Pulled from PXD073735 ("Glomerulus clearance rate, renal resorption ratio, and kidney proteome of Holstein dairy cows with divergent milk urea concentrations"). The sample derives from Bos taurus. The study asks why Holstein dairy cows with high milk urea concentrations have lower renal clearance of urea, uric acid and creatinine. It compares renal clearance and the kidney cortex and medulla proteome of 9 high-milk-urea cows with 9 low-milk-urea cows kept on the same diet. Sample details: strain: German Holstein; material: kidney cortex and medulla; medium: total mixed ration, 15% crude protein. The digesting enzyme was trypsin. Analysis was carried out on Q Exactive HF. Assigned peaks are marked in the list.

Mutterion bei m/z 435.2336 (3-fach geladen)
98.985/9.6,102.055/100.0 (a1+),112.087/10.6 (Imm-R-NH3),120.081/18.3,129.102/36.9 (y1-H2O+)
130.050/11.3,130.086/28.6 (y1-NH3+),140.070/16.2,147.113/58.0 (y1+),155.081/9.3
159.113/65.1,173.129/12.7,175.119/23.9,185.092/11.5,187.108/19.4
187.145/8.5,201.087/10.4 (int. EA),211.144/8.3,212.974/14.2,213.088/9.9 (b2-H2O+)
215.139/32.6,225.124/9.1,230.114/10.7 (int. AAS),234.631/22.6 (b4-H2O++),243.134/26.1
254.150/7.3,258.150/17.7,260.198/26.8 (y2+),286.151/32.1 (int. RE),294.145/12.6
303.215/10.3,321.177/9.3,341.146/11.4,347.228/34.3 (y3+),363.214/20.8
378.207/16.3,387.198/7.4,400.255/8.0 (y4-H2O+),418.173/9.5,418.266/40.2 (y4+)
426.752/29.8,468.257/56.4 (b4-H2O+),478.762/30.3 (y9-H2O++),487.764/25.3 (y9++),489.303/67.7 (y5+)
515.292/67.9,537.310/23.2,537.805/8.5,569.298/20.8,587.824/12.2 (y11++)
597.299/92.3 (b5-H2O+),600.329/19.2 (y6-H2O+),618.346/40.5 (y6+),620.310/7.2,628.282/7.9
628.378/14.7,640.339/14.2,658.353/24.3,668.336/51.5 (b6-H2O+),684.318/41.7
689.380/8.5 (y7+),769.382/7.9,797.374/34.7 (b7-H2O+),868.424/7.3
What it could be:
1. ETVREAEAASIK 99%
Mods: none
Backbone bonds with an ion: 9 of 11
Species: Bos taurus
Neutral mass: 1302.679 Da
Order taken from the database: T2-V3, R4-E5